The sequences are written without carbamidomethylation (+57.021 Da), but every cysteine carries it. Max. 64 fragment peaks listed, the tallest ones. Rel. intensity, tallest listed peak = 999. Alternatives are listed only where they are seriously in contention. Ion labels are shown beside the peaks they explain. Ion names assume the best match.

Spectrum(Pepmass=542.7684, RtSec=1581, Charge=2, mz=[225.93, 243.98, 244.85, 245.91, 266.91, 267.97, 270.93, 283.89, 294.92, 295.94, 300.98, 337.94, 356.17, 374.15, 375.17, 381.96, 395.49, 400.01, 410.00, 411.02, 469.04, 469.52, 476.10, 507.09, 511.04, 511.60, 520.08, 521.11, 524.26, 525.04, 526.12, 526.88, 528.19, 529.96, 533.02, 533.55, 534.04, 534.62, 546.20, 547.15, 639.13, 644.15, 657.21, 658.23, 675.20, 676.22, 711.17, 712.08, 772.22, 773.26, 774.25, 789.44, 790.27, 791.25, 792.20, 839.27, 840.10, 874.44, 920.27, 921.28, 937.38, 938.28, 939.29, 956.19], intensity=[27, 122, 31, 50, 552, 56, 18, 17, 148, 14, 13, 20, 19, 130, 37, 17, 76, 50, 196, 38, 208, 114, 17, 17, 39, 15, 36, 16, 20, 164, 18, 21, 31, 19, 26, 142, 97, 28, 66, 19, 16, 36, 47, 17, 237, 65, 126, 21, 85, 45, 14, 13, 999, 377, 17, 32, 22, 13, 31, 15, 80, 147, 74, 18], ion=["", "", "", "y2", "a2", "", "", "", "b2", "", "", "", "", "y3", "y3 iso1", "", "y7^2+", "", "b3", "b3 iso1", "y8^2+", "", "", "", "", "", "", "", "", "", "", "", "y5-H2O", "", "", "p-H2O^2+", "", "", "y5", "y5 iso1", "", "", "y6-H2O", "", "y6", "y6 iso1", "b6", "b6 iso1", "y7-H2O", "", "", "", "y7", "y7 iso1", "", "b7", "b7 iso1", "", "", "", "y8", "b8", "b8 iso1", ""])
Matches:
1. FFDEGDKVK, very high, 99%
Theoretical neutral mass: 1083.5237 Da
Precursor error: -1.3 ppm
Bonds covered: 7 of 8
Observed mass: 1083.522 Da

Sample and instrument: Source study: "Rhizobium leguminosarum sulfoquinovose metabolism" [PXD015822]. Taxon: Rhizobium cf. leguminosarum. Sample conditions: material: whole cell lysate; treatment: sulfoquinovose. The protease used was trypsin. Measured on LTQ Orbitrap Elite (CID). MS2 resolution: low (0.5 m/z tolerance).